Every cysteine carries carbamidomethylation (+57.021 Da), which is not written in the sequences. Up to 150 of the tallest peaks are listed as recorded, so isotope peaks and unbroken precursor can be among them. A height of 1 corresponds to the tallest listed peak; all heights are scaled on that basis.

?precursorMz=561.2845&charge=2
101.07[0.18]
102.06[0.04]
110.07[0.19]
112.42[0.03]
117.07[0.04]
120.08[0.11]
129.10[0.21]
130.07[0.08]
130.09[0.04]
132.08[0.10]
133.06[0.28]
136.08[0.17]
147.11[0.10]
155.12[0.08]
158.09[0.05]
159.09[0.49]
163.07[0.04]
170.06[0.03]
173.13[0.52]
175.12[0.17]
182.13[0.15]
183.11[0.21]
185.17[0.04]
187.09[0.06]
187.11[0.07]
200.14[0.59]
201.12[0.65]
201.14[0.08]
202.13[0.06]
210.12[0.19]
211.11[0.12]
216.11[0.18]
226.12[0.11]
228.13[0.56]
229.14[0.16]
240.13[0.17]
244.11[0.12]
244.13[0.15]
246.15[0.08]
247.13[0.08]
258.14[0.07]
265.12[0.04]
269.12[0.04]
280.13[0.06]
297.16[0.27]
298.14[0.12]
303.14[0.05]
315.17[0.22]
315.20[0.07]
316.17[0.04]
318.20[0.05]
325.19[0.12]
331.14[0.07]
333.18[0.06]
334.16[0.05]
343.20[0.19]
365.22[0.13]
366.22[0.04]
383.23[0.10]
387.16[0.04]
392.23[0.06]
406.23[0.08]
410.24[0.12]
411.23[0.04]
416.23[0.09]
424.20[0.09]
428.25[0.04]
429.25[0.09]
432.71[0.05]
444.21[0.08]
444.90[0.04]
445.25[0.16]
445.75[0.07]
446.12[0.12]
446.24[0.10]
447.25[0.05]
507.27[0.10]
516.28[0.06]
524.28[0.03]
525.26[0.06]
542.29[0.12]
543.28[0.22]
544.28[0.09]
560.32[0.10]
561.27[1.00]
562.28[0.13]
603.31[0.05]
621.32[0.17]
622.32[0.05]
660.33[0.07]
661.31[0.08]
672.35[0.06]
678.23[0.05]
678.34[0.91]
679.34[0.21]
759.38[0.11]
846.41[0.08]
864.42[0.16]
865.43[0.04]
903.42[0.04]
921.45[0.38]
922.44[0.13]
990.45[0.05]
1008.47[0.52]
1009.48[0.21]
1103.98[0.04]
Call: ISY[+79.9663]AYLRR - probable
Modified residues: phosphorylation on Y3
Formula: C48H77N14O15P
Calculated monoisotopic mass: 1120.5430 Da
Backbone bonds with an ion: 6 of 7
Measured neutral mass: 1120.554 Da
Residues the ladder does not order: A4-Y5
Ions assigned: 175.12 is y_1 | 331.14 is y_2 | 678.34 is y_5 | 921.45 is y_6 | 1008.47 is y_7 | 201.12 is b_2 | 678.23 is b_5 | 158.09 is y_1-NH3 | 903.42 is y_6-H2O | 990.45 is y_7-H2O | 183.11 is b_2-H2O | 173.13 is a_2 | 416.23 is a_3 | 136.08 is Imm-Y | 679.34 is y_5 isotope | 922.44 is y_6 isotope | 1009.48 is y_7 isotope

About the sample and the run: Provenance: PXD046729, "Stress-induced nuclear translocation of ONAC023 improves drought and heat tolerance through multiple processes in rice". The biological source of the sample is Oryza sativa. The sample: strain: Zhonghua 11 (japonica); material: seedlings; extract: anti-FLAG immunoprecipitation, in-gel trypsin digest. Measurements were performed with LTQ Orbitrap Velos as the instrument. Fragment m/z values are accurate only to about 0.5.